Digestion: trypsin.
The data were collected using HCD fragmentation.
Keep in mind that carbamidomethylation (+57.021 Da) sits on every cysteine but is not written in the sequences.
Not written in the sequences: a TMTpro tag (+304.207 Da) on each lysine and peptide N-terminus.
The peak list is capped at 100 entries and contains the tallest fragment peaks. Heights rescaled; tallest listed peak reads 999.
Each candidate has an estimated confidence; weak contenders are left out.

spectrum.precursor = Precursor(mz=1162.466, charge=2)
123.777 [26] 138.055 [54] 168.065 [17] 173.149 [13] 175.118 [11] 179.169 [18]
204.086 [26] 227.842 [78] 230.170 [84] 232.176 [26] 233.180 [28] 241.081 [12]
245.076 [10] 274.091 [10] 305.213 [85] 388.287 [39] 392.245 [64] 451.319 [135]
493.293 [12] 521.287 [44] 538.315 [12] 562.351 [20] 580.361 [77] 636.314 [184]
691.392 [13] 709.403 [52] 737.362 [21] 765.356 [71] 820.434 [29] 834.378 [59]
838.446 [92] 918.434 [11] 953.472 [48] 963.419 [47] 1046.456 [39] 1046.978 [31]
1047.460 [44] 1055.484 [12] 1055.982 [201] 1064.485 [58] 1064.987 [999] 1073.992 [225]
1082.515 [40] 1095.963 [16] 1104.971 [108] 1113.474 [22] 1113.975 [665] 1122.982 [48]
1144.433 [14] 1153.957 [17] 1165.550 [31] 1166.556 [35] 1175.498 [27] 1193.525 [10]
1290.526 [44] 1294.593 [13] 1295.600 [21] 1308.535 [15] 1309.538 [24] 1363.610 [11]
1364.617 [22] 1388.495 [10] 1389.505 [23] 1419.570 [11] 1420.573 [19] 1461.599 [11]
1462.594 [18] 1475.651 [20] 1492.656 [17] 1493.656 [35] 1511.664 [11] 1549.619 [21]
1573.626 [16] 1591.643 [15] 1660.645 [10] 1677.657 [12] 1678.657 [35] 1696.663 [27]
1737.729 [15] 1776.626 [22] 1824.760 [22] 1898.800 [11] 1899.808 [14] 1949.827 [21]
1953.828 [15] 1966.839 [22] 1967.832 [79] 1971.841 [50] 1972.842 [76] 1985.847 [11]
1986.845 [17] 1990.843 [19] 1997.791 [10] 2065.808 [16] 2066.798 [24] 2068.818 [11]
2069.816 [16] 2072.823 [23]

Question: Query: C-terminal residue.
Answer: It is lysine (K).

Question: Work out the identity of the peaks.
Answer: 305.213 (whole tag), 392.245 (b1), 451.319 (y1), 493.293 (a2), 521.287 (b2), 562.351 (y2-H2O), 580.361 (y2), 636.314 (b3), 691.392 (y3-H2O), 709.403 (y3), 737.362 (a4), 765.356 (b4), 820.434 (y4-H2O), 834.378 (b5-H3PO4), 838.446 (y4), 953.472 (y5), 963.419 (b6-H3PO4), 1082.515 (y6), 1113.474 (p-H3PO4++), 1144.433 (b7-H3PO4), 1153.957 (p-NH3++), 1165.550 (y7-H3PO4), 1166.556 (y7-H3PO4 iso1), 1294.593 (y8-H3PO4), 1388.495 (b9-H3PO4), 1461.599 (y9-H3PO4), 1462.594 (y9-H3PO4 iso1)

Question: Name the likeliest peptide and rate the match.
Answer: SEDES[+79.9663]ET[+79.9663]EDEEEK (99%)

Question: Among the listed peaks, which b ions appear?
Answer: b1, b2, b3 and b4.

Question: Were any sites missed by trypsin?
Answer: None.

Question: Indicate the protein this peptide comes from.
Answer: DNA replication licensing factor MCM3 (MCM3, P25205), residues 668 to 680.